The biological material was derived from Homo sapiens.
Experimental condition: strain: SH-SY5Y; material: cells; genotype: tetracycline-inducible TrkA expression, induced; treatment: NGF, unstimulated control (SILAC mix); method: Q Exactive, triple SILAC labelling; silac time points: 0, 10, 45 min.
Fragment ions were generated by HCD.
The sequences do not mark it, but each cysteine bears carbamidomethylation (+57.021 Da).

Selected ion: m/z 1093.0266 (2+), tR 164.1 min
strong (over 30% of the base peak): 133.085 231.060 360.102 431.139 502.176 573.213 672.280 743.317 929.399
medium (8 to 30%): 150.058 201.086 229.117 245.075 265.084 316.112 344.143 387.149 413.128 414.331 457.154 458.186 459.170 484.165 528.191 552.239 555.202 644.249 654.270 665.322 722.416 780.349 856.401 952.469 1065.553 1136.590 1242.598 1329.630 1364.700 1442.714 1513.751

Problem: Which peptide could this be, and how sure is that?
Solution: DDEAAAVALSSLIHALDDLDM
Confidence in the match: confident

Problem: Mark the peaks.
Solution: 573.21 b6, 502.18 b5, 672.28 b7, 431.14 b4, 743.32 b8, 231.06 b2, 360.10 b3, 929.40 y8, 265.08 y2, 1513.75 y14, 316.11 int DEA, 555.20 b6-H2O, 1329.63 y12, 344.14 int LDD, 484.17 b5-H2O, 856.40 b9, 229.12 int LD, 413.13 b4-H2O, 1442.71 y13, 459.17 int DDLD, 387.15 int DEAA, 201.09 int EA, 245.08 int DE, 150.06 y1, 654.27 b7-H2O, 665.32 y12^2, 1242.60 y11

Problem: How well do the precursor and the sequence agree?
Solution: The calculated m/z equals 1093.0201; accordingly, the error equals +6.0 ppm.

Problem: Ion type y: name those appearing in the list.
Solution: y1, y2, y8, y11, y12, y13 and y14.

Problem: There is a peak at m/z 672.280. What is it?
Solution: At m/z 672.280 the ion is b7, which denotes the first 7 residues (DDEAAAV), charge 1+.

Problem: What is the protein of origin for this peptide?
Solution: X-ray repair cross-complementing protein 5 (XRCC5, P13010), residues 369 to 389.